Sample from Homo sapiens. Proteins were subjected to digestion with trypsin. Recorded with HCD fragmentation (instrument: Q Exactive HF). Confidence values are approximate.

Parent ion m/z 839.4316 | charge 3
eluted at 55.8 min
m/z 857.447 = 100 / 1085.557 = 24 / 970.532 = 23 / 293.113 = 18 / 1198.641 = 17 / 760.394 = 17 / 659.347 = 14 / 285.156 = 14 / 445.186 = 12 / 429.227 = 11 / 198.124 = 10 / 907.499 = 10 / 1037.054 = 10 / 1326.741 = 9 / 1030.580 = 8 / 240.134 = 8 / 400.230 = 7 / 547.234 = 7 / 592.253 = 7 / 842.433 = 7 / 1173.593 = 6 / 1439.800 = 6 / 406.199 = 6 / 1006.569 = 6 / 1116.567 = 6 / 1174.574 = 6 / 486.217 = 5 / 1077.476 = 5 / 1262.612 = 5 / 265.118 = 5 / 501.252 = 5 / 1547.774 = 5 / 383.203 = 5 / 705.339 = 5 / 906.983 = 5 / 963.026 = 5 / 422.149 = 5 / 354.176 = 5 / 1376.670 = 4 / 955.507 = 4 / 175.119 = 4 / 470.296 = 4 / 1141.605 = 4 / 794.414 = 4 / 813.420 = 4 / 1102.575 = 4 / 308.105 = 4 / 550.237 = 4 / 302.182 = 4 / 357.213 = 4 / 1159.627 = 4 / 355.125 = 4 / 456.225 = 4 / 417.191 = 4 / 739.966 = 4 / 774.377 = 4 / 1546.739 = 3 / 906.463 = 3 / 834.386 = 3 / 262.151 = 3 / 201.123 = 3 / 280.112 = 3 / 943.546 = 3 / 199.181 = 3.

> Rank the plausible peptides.
[Carbamidomethyl]-LNC[Carbamidomethyl]FLEQDLKLDIPTGTTPQR
Assignment confidence: 0.85
Other candidates: something unlisted (prob. 0.15)

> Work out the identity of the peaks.
175.12: y1, 400.23: y3, 659.35: y6, 760.39: y7, 857.45: y8, 429.23: y8^2, 970.53: y9, 1085.56: y10, 1198.64: y11, 1326.74: y12, 963.03: y17^2, 1116.57: y19^2, 1173.59: y20^2, 285.16: b2, 445.19: b3, 592.25: b4, 705.34: b5, 834.39: b6, 1077.48: b8, 383.20: y3-NH3, 417.19: a3, 280.11: internal-C[Carbamidomethyl]F-CO, 308.11: internal-C[Carbamidomethyl]F, 357.21: internal-DLK, 422.15: internal-NC[Carbamidomethyl]F, 470.30: internal-DLKL, 486.22: internal-LEQD, 550.24: internal-C[Carbamidomethyl]FLE